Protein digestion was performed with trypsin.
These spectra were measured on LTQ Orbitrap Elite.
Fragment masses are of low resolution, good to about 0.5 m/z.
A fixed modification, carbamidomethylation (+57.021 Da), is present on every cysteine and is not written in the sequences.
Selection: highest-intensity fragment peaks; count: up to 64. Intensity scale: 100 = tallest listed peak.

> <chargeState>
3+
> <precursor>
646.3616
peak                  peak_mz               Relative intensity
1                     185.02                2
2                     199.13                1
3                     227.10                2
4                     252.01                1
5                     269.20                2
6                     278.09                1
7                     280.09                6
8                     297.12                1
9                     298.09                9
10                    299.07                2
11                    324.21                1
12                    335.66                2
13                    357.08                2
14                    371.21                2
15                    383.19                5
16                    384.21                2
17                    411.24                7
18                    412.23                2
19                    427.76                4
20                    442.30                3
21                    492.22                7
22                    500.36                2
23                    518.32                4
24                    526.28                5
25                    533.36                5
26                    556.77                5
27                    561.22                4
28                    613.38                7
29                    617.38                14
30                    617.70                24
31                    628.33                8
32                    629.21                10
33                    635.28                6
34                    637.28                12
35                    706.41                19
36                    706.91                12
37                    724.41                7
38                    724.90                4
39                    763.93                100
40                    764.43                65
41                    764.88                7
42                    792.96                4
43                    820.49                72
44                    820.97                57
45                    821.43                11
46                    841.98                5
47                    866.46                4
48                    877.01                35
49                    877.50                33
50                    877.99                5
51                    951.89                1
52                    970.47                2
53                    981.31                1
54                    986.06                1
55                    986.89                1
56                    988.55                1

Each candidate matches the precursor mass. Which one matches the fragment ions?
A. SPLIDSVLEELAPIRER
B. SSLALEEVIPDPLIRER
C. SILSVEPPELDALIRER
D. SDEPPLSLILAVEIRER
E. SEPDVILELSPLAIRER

Candidate A: SPLIDSVLEELAPIRER. Matched b and y ions per candidate: 14 for A, 0 for B, 3 for C, 3 for D and 1 for E.

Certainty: confident
Ion assignments: 280.09: b3-18, 298.09: b3, 411.24: b4, 412.23: b4 13C, 427.76: y7(2+), 492.22: y8(2+), 526.28: b5, 533.36: b10-18(2+), 556.77: y9(2+), 617.70: y16(3+), 706.41: y12(2+), 724.41: y6-17, 763.93: y13(2+), 820.49: y14(2+), 877.01: y15(2+)